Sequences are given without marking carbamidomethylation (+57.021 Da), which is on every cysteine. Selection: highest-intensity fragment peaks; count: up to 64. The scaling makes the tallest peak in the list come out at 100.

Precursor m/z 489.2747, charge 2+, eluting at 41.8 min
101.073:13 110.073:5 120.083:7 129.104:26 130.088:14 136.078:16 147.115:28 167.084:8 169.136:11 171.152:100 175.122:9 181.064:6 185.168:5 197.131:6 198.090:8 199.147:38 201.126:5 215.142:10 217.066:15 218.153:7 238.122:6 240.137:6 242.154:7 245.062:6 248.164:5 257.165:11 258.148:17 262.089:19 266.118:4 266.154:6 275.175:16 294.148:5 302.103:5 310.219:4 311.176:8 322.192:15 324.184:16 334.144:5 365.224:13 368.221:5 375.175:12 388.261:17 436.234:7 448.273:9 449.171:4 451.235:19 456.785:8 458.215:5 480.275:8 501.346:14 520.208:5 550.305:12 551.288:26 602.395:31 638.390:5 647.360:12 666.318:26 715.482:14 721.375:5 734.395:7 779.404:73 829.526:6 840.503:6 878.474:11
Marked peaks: y1 = 147.12; y2 = 218.15; y3 = 365.22; y5 = 551.29; y6 = 666.32; y7 = 779.40; y8 = 878.47; b2 = 199.15; y1-H2O = 129.10; y1-NH3 = 130.09; y2-NH3 = 201.13; a2 = 171.15; parent-H2O^2 = 480.28; int(DGE) = 302.10; int(GEF) = 334.14; int(DGEF) = 449.17; Imm-F = 120.08
Interpretation: VVLDGEFAK
Match confidence: firm
Chemical formula: C45H72N10O14 | Calculated mass: 976.5229 Da | Precursor mass error: +12.2 ppm | Explained intensity: 46% | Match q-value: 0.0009
Probable second peptide in the scan: M(+15.99)NLTLLQK (2+), giving b2 = 262.09; y2 = 275.18; b3 = 375.18; y3 = 388.26; y4 = 501.35; y5 = 602.40; y6 = 715.48; y7 = 829.53

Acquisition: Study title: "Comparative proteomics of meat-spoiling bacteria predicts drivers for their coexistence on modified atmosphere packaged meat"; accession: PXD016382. Sample details: material: bacterial cells; medium: meat simulation medium; time: exponential growth phase. The digesting enzyme was trypsin. Instrument: Q Exactive HF-X (fragmentation by HCD).